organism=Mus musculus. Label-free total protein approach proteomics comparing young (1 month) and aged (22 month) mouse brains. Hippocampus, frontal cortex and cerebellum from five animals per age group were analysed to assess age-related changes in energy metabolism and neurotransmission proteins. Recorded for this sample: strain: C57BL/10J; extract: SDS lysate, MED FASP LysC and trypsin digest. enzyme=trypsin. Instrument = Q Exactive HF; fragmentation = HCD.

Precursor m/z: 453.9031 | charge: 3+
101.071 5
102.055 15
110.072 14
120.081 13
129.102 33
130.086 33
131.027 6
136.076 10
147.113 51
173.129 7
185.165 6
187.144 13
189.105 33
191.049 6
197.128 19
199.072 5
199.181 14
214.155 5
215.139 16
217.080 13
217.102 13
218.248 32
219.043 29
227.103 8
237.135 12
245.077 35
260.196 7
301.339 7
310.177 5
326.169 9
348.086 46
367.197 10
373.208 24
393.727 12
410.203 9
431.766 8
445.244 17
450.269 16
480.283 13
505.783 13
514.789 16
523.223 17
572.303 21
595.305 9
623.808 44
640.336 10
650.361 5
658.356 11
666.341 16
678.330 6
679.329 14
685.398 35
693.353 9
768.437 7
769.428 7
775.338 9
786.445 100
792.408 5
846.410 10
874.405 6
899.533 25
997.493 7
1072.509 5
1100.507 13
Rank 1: ICDEITGRVPEK
Confidence in the match: 0.99
Alternatives: none in contention
Modifications: none
Theoretical neutral mass: 1358.6864 Da
Matched intensity: 65%
Bonds covered: 8 of 11
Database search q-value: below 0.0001
Protein: Glycerol-3-phosphate dehydrogenase 1-like protein (Gpd1l, Q3ULJ0)
Position in protein: 103-114
Organism: Mus musculus
Neutral mass: 1358.687 Da
Stretches of unproven order: G7-V9, P10-E11
Explained peaks:
| m/z | ion |
|---|---|
| 102.06 | E immonium |
| 129.10 | y1-H2O |
| 130.09 | y1-NH3 |
| 147.11 | y1 |
| 187.14 | int(IT-CO) |
| 189.11 | a2 |
| 191.05 | int(CD-CO) |
| 197.13 | int(VP) |
| 215.14 | int(IT) |
| 217.08 | int(DE-CO) |
| 217.10 | b2 |
| 219.04 | int(CD) |
| 227.10 | int(PE) |
| 245.08 | int(DE) |
| 326.17 | int(VPE) |
| 348.09 | int(CDE) |
| 373.21 | y3 |
| 393.73 | y7++ |
| 450.27 | y8++ |
| 505.78 | y9-H2O++ |
| 514.79 | y9++ |
| 572.30 | y10++ |
| 623.81 | y11++ |
| 685.40 | y6 |
| 768.44 | y7-H2O |
| 786.45 | y7 |
| 899.53 | y8 |